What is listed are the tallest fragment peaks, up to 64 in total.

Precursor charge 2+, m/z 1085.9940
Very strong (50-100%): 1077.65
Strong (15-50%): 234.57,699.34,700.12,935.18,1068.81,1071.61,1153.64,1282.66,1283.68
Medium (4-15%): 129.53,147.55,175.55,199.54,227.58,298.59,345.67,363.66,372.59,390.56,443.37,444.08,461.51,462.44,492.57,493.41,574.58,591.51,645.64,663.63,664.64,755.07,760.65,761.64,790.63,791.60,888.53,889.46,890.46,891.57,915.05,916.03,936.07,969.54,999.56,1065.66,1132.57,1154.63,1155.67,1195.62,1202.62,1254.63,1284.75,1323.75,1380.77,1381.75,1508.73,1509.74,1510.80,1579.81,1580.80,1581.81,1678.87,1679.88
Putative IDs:
1. (ac)-MESAIAEGGASRFSASSGGGGSR	99%
Molecular formula: C86H139N29O35S
Calculated mass: 2169.9709 Da
Mass error: +1.2 ppm
Share of listed intensity explained: 21%
Backbone bonds with an ion: 8 of 22
Organism: Homo sapiens
Observed mass: 2169.973 Da
Order not fixed by the main ion series: M1-E2, E7-G9, A10-R12, F13-S22
Ion assignments:
y1+	175.55
y11+	969.54
y21++	935.18
b3+	390.56
b4+	461.51
b5+	574.58
b6+	645.64
b9+	888.53
b12+	1202.62
y15-NH3+	1323.75
y16-NH3+	1380.77
y18-H2O++	790.63
b3-H2O+	372.59
b4-H2O+	443.37
b9+ M+1	889.46
y16-NH3+ M+1	1381.75

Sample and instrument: This sample is of Homo sapiens origin. The sample: strain: HEK293T; material: cells; extract: GFP-Trap immunoprecipitate, on-bead tryptic digest. The proteins had been digested by trypsin. Measured on Orbitrap Fusion (HCD). The fragment scans are low resolution (about ±0.5 m/z).